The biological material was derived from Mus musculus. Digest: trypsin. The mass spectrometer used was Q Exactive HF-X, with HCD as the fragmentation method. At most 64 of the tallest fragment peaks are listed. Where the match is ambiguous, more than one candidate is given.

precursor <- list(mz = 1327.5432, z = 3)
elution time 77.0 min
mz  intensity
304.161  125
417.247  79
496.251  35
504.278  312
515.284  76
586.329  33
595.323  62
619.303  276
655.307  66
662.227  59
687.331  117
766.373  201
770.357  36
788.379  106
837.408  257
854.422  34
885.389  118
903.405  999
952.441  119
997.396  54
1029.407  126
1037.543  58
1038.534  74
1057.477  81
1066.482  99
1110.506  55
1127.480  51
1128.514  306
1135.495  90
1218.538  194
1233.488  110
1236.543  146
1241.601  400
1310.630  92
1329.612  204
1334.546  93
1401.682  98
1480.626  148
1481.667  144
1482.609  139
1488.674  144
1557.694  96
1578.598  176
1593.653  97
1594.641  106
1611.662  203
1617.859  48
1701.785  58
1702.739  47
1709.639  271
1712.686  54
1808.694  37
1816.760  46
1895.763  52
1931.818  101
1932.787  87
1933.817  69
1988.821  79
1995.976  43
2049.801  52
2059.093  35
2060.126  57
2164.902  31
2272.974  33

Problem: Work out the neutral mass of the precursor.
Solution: Take the m/z, subtract 1.00728, multiply what remains by 3, and you get 3979.608 Da.

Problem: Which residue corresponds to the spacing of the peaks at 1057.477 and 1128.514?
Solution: With a residue mass of 71.037, alanine (A) matches the gap of 71.037.

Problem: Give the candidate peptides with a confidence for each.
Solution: KLSGEGDTDPGALSNDGSDDGPSVMDETS[+79.9663]NDAFDSLER (98%)

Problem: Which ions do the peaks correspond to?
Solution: 304.161 (y2+), 417.247 (y3+), 504.278 (y4+), 515.284 (b5+), 619.303 (y5+), 687.331 (b7+), 766.373 (y6+), 770.357 (b8-H2O+), 788.379 (b8+), 837.408 (y7+), 885.389 (b9-H2O+), 903.405 (b9+), 952.441 (y8+), 1057.477 (b11+), 1066.482 (y9+), 1110.506 (b12-H2O+), 1127.480 (b24-H2O++), 1128.514 (b12+), 1135.495 (y10-H3PO4+), 1233.488 (y10+), 1236.543 (y11-H3PO4+), 1241.601 (b13+), 1310.630 (b14-H2O+), 1334.546 (y11+), 1480.626 (y13-H3PO4+), 1557.694 (b16+), 1578.598 (y13+), 1611.662 (y14-H3PO4+), 1701.785 (b18+), 1709.639 (y14+), 1808.694 (y15+), 1816.760 (b19+), 1895.763 (y16+), 1931.818 (b20+), 1988.821 (b21+), 2049.801 (y18+)